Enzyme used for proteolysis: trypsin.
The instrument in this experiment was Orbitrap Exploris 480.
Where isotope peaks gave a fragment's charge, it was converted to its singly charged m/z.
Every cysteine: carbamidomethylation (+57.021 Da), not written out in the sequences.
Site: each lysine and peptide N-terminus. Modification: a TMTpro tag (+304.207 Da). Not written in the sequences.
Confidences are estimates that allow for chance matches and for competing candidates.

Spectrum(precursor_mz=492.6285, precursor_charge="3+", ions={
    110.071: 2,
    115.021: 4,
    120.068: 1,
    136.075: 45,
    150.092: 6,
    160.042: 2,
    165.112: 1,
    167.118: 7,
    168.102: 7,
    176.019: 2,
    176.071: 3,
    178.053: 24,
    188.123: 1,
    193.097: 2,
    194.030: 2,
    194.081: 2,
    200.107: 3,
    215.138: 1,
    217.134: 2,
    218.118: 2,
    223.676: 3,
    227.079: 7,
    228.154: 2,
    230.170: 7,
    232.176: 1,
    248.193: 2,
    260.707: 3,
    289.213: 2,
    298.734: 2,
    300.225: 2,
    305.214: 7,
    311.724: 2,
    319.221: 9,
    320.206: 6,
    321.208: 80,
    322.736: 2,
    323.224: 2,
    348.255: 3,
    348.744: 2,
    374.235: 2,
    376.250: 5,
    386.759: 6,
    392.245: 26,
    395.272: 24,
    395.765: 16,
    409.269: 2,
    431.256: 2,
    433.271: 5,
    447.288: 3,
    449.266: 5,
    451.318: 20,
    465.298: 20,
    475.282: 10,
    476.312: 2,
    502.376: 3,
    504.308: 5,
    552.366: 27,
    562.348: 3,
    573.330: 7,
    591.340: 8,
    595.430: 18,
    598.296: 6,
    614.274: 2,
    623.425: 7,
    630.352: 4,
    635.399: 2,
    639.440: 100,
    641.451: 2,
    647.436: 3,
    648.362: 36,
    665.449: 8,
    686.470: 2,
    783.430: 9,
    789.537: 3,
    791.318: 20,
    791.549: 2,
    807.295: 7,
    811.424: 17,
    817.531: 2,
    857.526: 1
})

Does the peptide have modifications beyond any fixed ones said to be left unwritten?
No, nothing to report.

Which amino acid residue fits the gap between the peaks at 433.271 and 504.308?
gap=71.037; residue=alanine (A); residue mass=71.037

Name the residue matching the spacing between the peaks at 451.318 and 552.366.
With a residue mass of 101.048, threonine (T) matches the gap of 101.048.

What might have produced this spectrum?
AGASGYLTK
Confidence: secure, 99%

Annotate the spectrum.
y(1)	451.318
y(2)	552.366
y(3)	665.449
b(1)	376.250
b(2)	433.271
b(3)	504.308
b(4)	591.340
b(5)	648.362
b(6)	811.424
y(3)-H2O	647.436
b(4)-H2O	573.330
b(5)-H2O	630.352
a(1)	348.255
a(3)	476.312
a(6)	783.430
immonium Y	136.075
tag ion	305.214

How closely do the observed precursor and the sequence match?
The m/z should be 492.6286 in theory, so the error is -0.3 ppm.

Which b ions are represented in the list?
b1, b2, b3, b4, b5 and b6.